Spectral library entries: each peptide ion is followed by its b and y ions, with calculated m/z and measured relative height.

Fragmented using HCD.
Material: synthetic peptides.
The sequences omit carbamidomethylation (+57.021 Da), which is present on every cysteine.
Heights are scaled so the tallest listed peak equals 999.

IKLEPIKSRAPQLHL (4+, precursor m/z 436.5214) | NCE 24
132.102[60] [y1]
242.186[53] [b2]
269.161[30] [y2]
291.186[17] [b5++]
350.545[17] [y9+++]
355.270[7] [b3]
355.897[5] [b9+++]
382.245[6] [y3]
420.591[454] [y11+++]
454.614[9] [b12+++]
461.267[76] [y8++]
463.605[31] [y12+++]
484.313[36] [b4]
492.308[19] [b13+++]
501.300[668] [y13+++]
525.314[167] [y9++]
537.995[151] [b14+++]
543.998[999] [y14+++]
581.366[27] [b5]
581.856[22] [y10++]
607.356[5] [y5]
617.388[5] [b11++]
630.383[301] [y11++]
678.393[4] [y6]
681.417[38] [b12++]
694.450[8] [b6]
694.904[46] [y12++]
737.959[51] [b13++]
751.446[33] [y13++]

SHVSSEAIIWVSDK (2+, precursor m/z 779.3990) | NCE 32
147.113[97] [y1]
225.098[999] [b2]
262.140[54] [y2]
324.167[380] [b3]
349.172[150] [y3]
411.199[82] [b4]
448.240[114] [y4]
498.231[26] [b5]
627.273[46] [b6]
634.320[210] [y5]
698.310[135] [b7]
735.883[28] [y13++]
747.404[114] [y6]
811.394[153] [b8]
860.488[34] [y7]
924.479[144] [b9]
931.525[46] [y8]
1060.567[31] [y9]
1110.558[46] [b10]
1147.599[66] [y10]
1209.626[20] [b11]
1234.631[243] [y11]
1333.700[171] [y12]

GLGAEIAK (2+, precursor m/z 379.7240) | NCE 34
147.113[297] [y1]
171.113[362] [b2]
218.150[715] [y2]
228.134[96] [b3]
299.171[27] [b4]
331.234[282] [y3]
351.213[5] [y7++]
460.277[109] [y4]
531.314[91] [y5]
588.335[999] [y6]

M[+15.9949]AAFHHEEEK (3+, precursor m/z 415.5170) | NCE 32
147.113[713] [y1]
219.080[188] [b2]
276.155[494] [y2]
290.117[84] [b3]
336.153[999] [y5++]
404.683[662] [y6++]
405.198[395] [y3]
437.185[223] [b4]
478.217[403] [y7++]
513.736[328] [y8++]
534.241[618] [y4]
549.254[87] [y9++]
574.244[140] [b5]
671.299[963] [y5]
808.358[270] [y6]

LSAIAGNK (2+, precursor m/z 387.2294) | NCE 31
147.113[326] [y1]
201.123[326] [b2]
261.156[271] [y2]
272.160[219] [b3]
318.177[459] [y3]
389.214[923] [y4]
502.298[344] [y5]
573.336[638] [y6]
660.367[999] [y7]

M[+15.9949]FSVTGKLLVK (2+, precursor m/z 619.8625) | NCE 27
147.113[361] [y1]
246.181[277] [y2]
295.111[749] [b2]
359.265[83] [y3]
379.760[21] [y7++]
382.143[246] [b3]
429.295[26] [y8++]
440.733[41] [b8++]
472.349[101] [y4]
472.811[154] [y9++]
481.212[40] [b4]
497.276[55] [b9++]
546.345[79] [y10++]
582.259[52] [b5]
600.444[48] [y5]
657.466[294] [y6]
758.513[726] [y7]
767.376[31] [b7]
857.582[424] [y8]
880.460[118] [b8]
944.614[999] [y9]
993.544[257] [b9]
1091.682[143] [y10]
1092.612[264] [b10]

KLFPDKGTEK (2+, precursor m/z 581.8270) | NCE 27
147.113[192] [y1]
242.186[168] [b2]
377.203[29] [y3]
387.703[93] [y7++]
389.255[270] [b3]
434.225[58] [y4]
461.237[249] [y8++]
508.774[59] [b9++]
517.779[204] [y9++]
562.320[281] [y5]
601.334[158] [b5]
677.346[289] [y6]
729.429[31] [b6]
774.399[999] [y7]
887.499[38] [b8]
921.468[869] [y8]
1016.541[143] [b9]
1034.552[542] [y9]

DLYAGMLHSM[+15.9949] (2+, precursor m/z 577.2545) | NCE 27
166.053[38] [y1]
229.118[495] [b2]
253.085[42] [y2]
381.667[10] [y7++]
390.144[224] [y3]
392.182[343] [b3]
463.199[309] [y8++]
503.228[128] [y4]
519.741[8] [y9++]
520.240[26] [b5]
634.269[92] [y5]
651.281[16] [b6]
691.290[999] [y6]
762.327[932] [y7]
764.365[8] [b7]
901.424[5] [b8]
925.391[549] [y8]